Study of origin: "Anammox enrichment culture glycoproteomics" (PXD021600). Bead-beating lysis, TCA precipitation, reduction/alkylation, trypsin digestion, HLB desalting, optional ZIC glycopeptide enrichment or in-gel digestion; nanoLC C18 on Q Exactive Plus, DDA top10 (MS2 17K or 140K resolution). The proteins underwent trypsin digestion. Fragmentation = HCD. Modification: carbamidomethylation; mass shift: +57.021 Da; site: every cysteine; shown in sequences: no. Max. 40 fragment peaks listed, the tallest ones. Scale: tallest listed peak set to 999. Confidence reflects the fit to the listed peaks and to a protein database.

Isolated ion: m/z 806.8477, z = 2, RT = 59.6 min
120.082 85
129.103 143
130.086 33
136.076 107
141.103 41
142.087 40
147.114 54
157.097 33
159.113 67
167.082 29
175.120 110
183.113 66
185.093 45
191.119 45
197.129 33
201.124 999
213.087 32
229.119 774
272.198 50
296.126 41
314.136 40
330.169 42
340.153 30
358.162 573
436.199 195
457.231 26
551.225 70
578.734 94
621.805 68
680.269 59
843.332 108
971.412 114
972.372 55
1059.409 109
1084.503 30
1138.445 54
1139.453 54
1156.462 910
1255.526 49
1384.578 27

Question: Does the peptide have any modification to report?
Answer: No, nothing to report.

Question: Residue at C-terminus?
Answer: Residue: arginine (R).

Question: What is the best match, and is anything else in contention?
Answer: DIEVPSEYEDTCR
Estimated probability: 99%

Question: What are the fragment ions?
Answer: 201.124 a2; 1156.462 y9; 229.119 b2; 358.162 b3; 436.199 y3; 175.120 y1; 1059.409 y8; 843.332 y6; 136.076 imm(Y); 578.734 y9++; 551.225 y4; 680.269 y5; 972.372 y7; 1139.453 y9-H2O 13C; 1138.445 y9-H2O; 1255.526 y10; 185.093 int. PS; 330.169 a3; 296.126 int. PSE-H2O; 314.136 int. PSE; 157.097 int. PS-CO; 197.129 int. VP; 340.153 b3-H2O; 167.082 int. PS-H2O; 1384.578 y11; 457.231 b4

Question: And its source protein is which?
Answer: Ferredoxin (frd, Q1Q217, Kuenenia stuttgartiensis), residues 35 to 47.

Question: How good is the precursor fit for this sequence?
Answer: Calculation gives m/z 806.8434, hence an error of +5.3 ppm.

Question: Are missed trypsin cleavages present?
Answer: Zero.